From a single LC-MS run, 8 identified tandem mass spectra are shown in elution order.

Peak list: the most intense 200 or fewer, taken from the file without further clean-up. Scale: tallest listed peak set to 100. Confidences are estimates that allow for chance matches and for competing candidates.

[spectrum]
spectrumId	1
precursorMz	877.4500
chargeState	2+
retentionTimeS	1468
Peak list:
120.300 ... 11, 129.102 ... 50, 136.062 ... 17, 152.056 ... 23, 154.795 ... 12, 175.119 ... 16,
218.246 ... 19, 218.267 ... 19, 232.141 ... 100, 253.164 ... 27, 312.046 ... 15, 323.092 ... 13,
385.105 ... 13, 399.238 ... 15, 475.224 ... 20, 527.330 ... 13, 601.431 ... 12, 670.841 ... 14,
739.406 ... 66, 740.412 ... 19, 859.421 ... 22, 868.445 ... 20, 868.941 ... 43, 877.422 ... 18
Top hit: LREKPDGRPTEGADGR (0.90)
Annotation: 175.119 (y1), 232.141 (y2), 253.164 (b2-NH3), 399.238 (b3), 475.224 (y5), 527.330 (b4), 739.406 (b6), 740.412 (b6 M+1), 868.445 (precursor-H2O++), 868.941 (precursor-NH3++)

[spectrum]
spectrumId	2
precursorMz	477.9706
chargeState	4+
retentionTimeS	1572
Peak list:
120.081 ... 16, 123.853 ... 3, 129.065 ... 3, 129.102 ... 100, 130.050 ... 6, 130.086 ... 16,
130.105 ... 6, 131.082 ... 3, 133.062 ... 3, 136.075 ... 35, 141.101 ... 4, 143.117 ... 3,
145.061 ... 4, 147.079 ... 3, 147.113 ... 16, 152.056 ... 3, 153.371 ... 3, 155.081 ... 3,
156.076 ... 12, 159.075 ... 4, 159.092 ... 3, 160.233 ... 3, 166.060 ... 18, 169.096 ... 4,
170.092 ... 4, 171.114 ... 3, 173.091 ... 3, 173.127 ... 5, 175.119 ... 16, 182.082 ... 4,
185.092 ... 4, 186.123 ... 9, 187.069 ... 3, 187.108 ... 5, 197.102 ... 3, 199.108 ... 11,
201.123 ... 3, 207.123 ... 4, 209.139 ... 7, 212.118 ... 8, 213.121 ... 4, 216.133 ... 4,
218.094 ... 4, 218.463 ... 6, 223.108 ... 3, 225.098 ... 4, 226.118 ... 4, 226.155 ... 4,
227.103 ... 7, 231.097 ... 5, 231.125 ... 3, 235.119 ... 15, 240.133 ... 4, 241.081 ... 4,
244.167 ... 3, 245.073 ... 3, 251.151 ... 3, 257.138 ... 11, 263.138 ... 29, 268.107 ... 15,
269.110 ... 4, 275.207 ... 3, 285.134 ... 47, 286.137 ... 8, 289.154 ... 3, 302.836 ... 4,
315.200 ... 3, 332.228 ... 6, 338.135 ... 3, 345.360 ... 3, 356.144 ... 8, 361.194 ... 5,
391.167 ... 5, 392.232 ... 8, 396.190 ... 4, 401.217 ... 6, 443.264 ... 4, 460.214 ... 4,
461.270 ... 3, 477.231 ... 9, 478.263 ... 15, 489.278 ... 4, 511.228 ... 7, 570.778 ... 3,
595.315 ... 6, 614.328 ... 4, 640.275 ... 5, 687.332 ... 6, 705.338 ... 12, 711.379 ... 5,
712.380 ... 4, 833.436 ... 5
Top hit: FHPEEEGSYKDEEGKK (0.99)
Annotation: 120.081 (imm F), 129.102 (y1-H2O), 130.086 (y1-NH3), 130.105 (y1-H2O M+1), 136.075 (imm Y), 147.113 (y1), 257.138 (a2), 275.207 (y2), 285.134 (b2), 286.137 (b2 M+1), 315.200 (y3-NH3), 332.228 (y3), 338.135 (internal PEE-H2O), 356.144 (internal PEE), 443.264 (y4-H2O), 461.270 (y4), 511.228 (b4), 570.778 (y10++), 640.275 (b5), 687.332 (y6-H2O), 705.338 (y6), 833.436 (y7)

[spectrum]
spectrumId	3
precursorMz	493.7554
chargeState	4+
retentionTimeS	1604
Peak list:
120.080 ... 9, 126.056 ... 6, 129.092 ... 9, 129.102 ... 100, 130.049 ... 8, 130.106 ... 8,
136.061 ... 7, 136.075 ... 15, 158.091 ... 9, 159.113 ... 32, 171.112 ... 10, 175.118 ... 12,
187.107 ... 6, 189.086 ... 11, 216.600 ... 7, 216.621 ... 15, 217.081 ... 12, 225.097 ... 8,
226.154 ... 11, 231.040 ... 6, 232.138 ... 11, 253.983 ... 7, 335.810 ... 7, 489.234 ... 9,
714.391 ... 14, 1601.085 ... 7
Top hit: KSEDAVEIKEEPKQEGR (0.90)
Annotation: 158.091 (y1-NH3), 175.118 (y1), 232.138 (y2), 489.234 (y4), 714.391 (y6)

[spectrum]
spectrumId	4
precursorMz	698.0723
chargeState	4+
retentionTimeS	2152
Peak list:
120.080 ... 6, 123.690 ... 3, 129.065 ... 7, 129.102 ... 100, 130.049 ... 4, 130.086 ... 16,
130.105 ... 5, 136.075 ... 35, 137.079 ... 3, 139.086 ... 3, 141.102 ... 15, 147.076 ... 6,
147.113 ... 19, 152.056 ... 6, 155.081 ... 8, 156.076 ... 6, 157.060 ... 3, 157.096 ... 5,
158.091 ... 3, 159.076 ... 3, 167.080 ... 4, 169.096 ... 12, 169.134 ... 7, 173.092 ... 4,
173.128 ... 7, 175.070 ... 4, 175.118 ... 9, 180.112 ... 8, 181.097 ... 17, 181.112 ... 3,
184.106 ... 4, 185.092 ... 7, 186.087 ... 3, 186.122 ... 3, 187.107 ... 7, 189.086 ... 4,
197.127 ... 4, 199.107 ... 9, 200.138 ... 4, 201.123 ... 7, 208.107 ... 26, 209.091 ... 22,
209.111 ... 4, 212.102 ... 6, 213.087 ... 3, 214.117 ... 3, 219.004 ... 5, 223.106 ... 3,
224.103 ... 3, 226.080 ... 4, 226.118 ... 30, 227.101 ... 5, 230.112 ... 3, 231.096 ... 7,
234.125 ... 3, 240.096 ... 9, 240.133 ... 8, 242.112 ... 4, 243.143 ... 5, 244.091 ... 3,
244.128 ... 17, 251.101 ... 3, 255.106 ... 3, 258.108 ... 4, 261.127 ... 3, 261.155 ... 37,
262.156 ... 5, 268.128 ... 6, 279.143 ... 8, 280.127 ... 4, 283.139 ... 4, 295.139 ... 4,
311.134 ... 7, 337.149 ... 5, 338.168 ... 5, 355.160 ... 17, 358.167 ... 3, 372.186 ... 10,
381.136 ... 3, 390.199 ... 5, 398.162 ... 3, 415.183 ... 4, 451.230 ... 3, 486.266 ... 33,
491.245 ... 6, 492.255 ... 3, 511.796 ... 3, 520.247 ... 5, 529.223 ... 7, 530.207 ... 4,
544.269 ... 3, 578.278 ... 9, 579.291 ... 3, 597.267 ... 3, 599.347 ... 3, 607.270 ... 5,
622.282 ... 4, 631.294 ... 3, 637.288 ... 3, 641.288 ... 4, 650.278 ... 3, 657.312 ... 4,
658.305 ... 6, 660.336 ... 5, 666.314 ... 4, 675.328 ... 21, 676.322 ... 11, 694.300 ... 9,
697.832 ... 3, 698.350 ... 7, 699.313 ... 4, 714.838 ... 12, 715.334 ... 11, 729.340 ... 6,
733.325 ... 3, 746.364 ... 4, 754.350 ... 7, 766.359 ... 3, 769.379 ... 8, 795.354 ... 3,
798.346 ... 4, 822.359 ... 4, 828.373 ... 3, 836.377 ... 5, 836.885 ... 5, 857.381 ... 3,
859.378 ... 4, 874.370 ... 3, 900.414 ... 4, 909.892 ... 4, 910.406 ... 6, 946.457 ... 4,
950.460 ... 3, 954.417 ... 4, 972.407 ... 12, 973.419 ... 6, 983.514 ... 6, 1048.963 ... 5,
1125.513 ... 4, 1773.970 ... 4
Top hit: QPAPGSSSYDKQDYRAEYAPSTENK (0.90)
Annotation: 129.102 (y1-H2O), 130.086 (y1-NH3), 130.105 (y1-H2O M+1), 136.075 (imm Y), 137.079 (imm Y M+1), 147.113 (y1), 208.107 (b2-H2O), 209.091 (b2-NH3), 209.111 (b2-H2O M+1), 224.103 (internal PGS-H2O), 226.118 (b2), 242.112 (internal PGS), 243.143 (y2-H2O), 244.128 (y2-NH3), 261.155 (y2), 262.156 (y2 M+1), 279.143 (b3-H2O), 280.127 (b3-NH3), 338.168 (y6++), 372.186 (y3-H2O), 390.199 (y3), 415.183 (internal PSTE), 451.230 (b5), 491.245 (y4), 520.247 (b6-H2O), 529.223 (internal PSTEN), 578.278 (y5), 657.312 (y6-H2O), 658.305 (y6-NH3), 675.328 (y6), 714.838 (y12++), 715.334 (y12++ M+1), 729.340 (y7-NH3), 746.364 (y7), 836.377 (y14++), 836.885 (y14++ M+1), 857.381 (b9-H2O), 972.407 (b10-H2O), 973.419 (b10-H2O M+1), 1048.963 (b19-H2O++)

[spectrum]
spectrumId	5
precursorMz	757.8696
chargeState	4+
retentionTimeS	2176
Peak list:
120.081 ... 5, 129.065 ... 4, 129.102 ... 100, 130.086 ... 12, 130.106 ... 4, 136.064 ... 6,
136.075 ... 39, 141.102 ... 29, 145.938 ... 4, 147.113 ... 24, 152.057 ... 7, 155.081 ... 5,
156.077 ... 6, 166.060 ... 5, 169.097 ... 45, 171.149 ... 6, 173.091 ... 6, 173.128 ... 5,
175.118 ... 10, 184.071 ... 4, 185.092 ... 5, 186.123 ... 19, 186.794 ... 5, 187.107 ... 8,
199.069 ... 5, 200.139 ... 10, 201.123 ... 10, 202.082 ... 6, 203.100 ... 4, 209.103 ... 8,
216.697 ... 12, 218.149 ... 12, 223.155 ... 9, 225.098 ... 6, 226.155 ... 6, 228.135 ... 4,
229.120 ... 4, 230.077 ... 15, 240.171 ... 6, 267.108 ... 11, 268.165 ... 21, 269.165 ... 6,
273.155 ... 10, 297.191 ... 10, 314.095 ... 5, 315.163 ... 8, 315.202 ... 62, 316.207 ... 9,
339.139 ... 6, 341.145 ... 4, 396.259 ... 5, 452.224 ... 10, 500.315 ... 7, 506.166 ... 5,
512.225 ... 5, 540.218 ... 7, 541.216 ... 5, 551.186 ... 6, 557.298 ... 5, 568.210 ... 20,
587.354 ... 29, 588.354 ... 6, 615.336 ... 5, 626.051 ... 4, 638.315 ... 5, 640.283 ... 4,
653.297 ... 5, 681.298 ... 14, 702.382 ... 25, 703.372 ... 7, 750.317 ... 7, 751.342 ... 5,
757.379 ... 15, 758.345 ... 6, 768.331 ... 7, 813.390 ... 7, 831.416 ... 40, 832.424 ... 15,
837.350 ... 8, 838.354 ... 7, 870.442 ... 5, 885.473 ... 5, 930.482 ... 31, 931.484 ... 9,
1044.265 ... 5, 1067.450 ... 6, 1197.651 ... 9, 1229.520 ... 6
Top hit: NDGGSHISSPNYHEHAKPAVVEDSGKPAK (0.99)
Annotation: 129.102 (y1-H2O), 130.086 (y1-NH3), 130.106 (y1-H2O M+1), 136.075 (imm Y), 141.102 (internal PA-CO), 147.113 (y1), 169.097 (internal PA), 185.092 (internal SP), 186.123 (internal GK), 200.139 (y2-H2O), 201.123 (y2-NH3), 202.082 (a2), 209.103 (internal HA), 218.149 (y2), 225.098 (internal SH), 226.155 (internal KP), 229.120 (internal VE), 230.077 (b2), 267.108 (internal HE), 268.165 (internal PAV), 273.155 (internal SGK), 297.191 (y3-H2O), 315.202 (y3), 316.207 (y3 M+1), 339.139 (internal GGSH), 341.145 (b7++), 396.259 (internal KPAV), 500.315 (y5), 512.225 (internal PNYH), 540.218 (a6), 551.186 (b6-NH3), 568.210 (b6), 587.354 (y6), 588.354 (y6 M+1), 653.297 (a7), 681.298 (b7), 702.382 (y7), 750.317 (b8-H2O), 768.331 (b8), 831.416 (y8), 832.424 (y8 M+1), 837.350 (b9-H2O), 838.354 (b9-H2O M+1), 930.482 (y9), 931.484 (y9 M+1), 1197.651 (y12), 1229.520 (b12)

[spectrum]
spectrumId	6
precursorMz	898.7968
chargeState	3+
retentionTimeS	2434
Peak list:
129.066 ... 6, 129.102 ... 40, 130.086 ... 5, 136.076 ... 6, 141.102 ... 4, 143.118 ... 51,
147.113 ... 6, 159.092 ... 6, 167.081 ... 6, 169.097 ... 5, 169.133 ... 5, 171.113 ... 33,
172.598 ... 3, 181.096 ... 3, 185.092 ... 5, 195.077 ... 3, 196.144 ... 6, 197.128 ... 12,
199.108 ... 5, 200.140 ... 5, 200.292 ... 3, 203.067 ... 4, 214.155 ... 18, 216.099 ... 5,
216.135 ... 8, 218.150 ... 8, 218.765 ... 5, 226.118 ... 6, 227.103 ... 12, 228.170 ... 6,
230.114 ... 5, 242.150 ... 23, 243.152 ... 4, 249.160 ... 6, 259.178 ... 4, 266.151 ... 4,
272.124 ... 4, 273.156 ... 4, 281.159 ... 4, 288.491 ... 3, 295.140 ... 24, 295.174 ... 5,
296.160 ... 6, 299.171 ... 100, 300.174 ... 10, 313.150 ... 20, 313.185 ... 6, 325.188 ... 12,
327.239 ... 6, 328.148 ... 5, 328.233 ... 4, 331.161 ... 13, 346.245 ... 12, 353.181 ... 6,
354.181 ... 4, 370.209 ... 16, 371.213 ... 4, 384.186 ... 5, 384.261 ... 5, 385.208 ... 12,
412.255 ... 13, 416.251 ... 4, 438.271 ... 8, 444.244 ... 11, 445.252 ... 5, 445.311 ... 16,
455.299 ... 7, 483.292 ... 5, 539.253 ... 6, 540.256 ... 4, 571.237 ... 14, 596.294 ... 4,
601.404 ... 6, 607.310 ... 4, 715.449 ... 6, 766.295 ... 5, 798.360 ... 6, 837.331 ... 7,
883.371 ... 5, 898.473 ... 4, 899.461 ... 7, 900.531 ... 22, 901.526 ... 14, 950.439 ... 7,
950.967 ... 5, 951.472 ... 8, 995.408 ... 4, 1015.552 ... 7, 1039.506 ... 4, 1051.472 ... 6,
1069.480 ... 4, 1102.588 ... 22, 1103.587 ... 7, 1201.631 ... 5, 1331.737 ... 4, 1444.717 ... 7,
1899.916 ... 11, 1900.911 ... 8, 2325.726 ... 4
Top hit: GIQIAPSQPETQDQVSDGQNGVVKAK (0.99)
Annotation: 129.102 (y1-H2O), 130.086 (y1-NH3), 143.118 (a2), 147.113 (y1), 171.113 (b2), 200.140 (y2-H2O), 218.150 (y2), 281.159 (b3-H2O), 295.140 (internal PSQ-H2O), 299.171 (b3), 300.174 (b3 M+1), 313.150 (internal PSQ), 313.185 (internal QIA), 327.239 (internal VVK), 328.148 (internal PET), 328.233 (y3-H2O), 346.245 (y3), 370.209 (internal NGVV), 371.213 (internal NGVV M+1), 384.186 (internal APSQ), 384.261 (a4), 412.255 (b4), 445.311 (y4), 455.299 (a5), 483.292 (b5), 571.237 (internal PETQD), 601.404 (y6), 715.449 (y7), 900.531 (y9), 1015.552 (y10), 1102.588 (y11), 1103.587 (y11 M+1), 1899.916 (y18), 1900.911 (y18 M+1)

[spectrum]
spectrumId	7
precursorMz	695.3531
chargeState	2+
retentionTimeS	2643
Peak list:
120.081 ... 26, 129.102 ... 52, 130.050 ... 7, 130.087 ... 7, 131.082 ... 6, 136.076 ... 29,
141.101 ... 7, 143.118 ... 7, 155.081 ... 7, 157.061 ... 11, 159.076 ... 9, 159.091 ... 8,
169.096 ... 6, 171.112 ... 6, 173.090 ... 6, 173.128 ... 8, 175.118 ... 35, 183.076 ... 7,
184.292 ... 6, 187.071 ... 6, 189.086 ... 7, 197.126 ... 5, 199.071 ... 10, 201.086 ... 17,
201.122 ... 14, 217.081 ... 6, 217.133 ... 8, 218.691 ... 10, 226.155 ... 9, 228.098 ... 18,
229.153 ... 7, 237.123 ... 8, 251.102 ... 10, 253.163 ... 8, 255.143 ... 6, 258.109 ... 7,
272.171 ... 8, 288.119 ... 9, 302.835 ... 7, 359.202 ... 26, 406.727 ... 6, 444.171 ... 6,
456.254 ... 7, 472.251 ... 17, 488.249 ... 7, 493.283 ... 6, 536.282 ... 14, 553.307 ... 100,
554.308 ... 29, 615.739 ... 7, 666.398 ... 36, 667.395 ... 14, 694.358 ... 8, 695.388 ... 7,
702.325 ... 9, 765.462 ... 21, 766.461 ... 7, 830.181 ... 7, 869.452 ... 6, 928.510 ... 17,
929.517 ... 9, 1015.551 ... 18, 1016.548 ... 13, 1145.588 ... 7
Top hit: SSAESYVLPPSPR (0.99)
Annotation: 131.082 (internal SA-CO), 136.076 (imm Y), 157.061 (b2-H2O), 159.076 (internal SA), 173.090 (internal AE-CO), 175.118 (y1), 183.076 (internal AE-H2O), 189.086 (internal ES-CO), 199.071 (internal ES-H2O), 201.086 (internal AE), 217.081 (internal ES), 228.098 (b3-H2O), 251.102 (internal SY), 255.143 (y2-NH3), 272.171 (y2), 288.119 (internal SAE), 359.202 (y3), 444.171 (b5-H2O), 456.254 (y4), 536.282 (y5-NH3), 553.307 (y5), 554.308 (y5 M+1), 666.398 (y6), 765.462 (y7), 766.461 (y7 M+1), 1015.551 (y9), 1016.548 (y9 M+1)

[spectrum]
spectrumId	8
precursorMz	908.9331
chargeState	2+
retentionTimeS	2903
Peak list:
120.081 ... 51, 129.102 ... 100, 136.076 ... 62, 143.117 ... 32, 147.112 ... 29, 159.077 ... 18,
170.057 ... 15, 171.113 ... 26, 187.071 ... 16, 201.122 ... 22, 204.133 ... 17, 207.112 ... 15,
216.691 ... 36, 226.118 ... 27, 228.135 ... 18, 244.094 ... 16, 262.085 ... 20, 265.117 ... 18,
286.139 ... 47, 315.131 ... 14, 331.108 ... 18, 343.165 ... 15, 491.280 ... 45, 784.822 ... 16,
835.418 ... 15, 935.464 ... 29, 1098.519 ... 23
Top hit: VADAGSFAYTDLDGSVTK (0.90)
Annotation: 120.081 (imm F), 129.102 (y1-H2O), 136.076 (imm Y), 143.117 (a2), 147.112 (y1), 159.077 (internal AD-CO), 171.113 (b2), 187.071 (internal AD), 201.122 (internal VT), 265.117 (internal YT), 286.139 (b3), 315.131 (internal ADAG), 491.280 (y5), 935.464 (y9), 1098.519 (y10)

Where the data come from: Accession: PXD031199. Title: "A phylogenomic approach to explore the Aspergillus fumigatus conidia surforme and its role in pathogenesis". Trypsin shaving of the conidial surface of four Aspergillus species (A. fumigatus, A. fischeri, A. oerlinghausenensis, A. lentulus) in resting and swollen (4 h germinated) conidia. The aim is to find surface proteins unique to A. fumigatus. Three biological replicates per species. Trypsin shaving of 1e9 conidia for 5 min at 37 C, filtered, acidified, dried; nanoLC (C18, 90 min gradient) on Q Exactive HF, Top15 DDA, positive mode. Conditions of this sample: material: conidial surface peptides (trypsin shaving); medium: potato dextrose agar. Cleaved with trypsin. MS used: Q Exactive HF.